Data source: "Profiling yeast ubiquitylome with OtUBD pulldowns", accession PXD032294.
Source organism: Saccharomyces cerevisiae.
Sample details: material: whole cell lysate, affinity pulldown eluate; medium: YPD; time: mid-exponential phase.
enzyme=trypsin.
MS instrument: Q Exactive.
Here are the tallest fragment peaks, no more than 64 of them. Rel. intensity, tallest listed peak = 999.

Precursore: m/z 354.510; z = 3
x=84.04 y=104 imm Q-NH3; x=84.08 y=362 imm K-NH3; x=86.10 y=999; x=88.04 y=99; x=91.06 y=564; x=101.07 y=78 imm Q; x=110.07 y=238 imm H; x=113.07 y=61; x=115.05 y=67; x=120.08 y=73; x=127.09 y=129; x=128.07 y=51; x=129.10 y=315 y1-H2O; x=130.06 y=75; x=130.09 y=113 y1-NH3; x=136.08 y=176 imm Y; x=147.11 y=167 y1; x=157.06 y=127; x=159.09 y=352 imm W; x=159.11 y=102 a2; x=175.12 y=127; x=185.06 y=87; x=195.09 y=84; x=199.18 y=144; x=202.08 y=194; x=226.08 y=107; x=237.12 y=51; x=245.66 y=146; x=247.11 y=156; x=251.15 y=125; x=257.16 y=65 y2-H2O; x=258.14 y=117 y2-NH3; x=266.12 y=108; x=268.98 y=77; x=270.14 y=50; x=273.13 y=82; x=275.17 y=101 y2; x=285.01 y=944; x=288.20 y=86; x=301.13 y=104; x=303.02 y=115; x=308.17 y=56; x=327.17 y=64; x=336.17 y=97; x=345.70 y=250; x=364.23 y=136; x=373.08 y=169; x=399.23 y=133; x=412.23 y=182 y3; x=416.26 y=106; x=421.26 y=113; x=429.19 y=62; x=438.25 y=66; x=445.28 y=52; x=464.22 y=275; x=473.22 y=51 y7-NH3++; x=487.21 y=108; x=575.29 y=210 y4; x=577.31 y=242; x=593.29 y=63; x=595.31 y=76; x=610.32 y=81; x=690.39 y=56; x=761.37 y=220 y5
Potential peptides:
  VSNWYHQK (confidence 99%)
Explained intensity: 29% | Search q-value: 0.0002 | Source protein: Succinate dehydrogenase [ubiquinone] cytochrome b subunit, mitochondrial (SDH3, P33421) | Species: Saccharomyces cerevisiae | Precursor neutral mass: 1060.508 Da